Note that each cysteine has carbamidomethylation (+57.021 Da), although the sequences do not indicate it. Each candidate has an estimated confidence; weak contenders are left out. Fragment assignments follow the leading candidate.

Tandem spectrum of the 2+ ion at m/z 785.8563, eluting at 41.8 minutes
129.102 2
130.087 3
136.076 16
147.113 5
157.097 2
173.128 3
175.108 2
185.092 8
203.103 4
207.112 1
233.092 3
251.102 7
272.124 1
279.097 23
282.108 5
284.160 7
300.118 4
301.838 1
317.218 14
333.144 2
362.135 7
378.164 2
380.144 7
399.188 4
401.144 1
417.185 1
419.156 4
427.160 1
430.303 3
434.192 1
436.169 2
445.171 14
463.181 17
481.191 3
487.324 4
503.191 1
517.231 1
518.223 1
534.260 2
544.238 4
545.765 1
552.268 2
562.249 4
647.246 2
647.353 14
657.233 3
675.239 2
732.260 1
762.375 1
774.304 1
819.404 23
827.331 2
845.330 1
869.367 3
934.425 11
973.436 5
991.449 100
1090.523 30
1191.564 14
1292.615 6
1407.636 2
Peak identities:
mz,ion
129.102,y1-H2O
130.087,y1-NH3
136.076,Y immonium
147.113,y1
157.097,int VG
175.108,int TT-CO
185.092,int TT-H2O
203.103,int TT
251.102,a2
272.124,int VGD
279.097,b2
317.218,y3
362.135,b3-H2O
380.144,b3
430.303,y4
463.181,b4-H2O
481.191,b4
487.324,y5
545.765,y11++
562.249,b5-H2O
647.353,y6
762.375,y7
819.404,y8
934.425,y9
973.436,y10-H2O
991.449,y10
1090.523,y11
1191.564,y12
1292.615,y13
1407.636,y14
Leading candidate: YDTTVGDGDCGIGLK 99%
Mods: only the fixed ones
Formula: C65H103N17O26S
Precursor error: -0.0 ppm
Intensity explained: 80%
Bond coverage: 13 of 14
Source protein: Dihydroxyacetone kinase (SMACR_02626, A0A8S9A4M4)
Position in protein: 437-451
Taxon: Sordaria macrospora
Measured neutral mass: 1569.698 Da

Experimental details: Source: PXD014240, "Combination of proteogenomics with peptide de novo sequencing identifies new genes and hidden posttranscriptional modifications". The sample was prepared from Sordaria macrospora. Experimental condition: strain: R19027 (wild type); genotype: wild type; genome: PRJNA391581; material: mycelium; time: 7 days; medium: BMM liquid medium; method: trypsin digestion, pH 8. Digestion was done with trypsin.